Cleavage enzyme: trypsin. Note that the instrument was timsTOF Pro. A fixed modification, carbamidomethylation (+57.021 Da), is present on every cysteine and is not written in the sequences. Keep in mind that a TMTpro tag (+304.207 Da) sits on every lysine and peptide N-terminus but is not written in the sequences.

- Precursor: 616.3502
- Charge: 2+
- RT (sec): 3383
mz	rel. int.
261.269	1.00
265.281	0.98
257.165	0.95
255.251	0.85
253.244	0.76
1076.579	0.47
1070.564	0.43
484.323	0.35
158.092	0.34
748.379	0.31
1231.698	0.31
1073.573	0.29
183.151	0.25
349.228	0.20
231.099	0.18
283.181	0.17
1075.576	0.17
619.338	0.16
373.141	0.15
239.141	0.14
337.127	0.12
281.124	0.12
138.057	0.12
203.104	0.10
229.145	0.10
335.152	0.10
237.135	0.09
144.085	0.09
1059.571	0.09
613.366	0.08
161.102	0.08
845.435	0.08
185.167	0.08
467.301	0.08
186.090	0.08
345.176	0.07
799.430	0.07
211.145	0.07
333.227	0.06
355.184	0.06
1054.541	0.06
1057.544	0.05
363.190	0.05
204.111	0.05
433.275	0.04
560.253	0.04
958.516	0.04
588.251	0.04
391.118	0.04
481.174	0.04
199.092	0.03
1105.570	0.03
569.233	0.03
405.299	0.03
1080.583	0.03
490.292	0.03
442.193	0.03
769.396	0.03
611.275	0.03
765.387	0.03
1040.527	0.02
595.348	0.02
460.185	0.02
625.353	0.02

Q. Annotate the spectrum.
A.
y4	484.323
y1-17	158.092
b4	748.379
precursor	1231.698
b3	619.338
y5	613.366
b5	845.435
y4-17	467.301
y7	799.430
y6-17^2	363.190
b1	433.275
b6	958.516
b2	490.292

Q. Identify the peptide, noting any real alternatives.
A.
  QGEEPLVR: 99%

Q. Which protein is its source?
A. Zinc finger CCCH domain-containing protein 11A isoform X4 (Zc3h11a, A0A9J7GXN8), residues 270 to 277 (other genes whose proteins hold it: 1).

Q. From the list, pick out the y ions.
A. y4, y5 and y7.

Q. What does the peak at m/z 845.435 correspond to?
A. m/z 845.435 = b5; the first 5 residues (QGEEP), charge 1+.

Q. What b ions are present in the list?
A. b1, b2, b3, b4, b5 and b6.